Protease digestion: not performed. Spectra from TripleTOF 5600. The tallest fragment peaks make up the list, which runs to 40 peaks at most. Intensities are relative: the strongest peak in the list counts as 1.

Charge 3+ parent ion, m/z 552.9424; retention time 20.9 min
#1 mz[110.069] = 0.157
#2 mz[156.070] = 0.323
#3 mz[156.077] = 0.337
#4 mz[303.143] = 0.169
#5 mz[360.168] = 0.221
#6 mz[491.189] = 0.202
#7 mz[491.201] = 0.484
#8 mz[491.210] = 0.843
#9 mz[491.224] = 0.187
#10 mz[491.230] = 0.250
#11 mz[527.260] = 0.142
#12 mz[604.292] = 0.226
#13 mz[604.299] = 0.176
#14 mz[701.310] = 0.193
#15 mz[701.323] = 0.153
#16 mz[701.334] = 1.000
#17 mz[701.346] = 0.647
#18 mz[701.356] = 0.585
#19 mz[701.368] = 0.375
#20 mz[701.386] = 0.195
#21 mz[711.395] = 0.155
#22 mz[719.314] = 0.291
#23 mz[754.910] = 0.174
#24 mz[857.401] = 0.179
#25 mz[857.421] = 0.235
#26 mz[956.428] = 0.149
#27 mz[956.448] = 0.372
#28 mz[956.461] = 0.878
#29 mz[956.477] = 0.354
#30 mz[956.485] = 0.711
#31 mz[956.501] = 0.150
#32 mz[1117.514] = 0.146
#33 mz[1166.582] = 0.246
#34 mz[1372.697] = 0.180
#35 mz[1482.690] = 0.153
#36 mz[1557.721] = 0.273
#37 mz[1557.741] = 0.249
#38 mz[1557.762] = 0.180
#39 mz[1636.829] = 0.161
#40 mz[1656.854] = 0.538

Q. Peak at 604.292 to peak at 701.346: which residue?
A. The gap is 97.054, which matches proline (P), residue mass 97.053.

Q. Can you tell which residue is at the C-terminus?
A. Histidine (H).

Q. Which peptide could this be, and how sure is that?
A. VGQLKADEDPIMGFH
Estimated probability: 99%
Alternatives: nothing close

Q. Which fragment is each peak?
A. 156.077 -> y1; 303.143 -> y2; 360.168 -> y3; 491.210 -> y4; 604.292 -> y5; 701.346 -> y6; 1557.741 -> y14; 956.461 -> b9; 527.260 -> b10²⁺; 1166.582 -> b11; 1482.690 -> y13-H2O; 110.069 -> immonium H

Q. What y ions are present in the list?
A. y1, y2, y3, y4, y5, y6 and y14.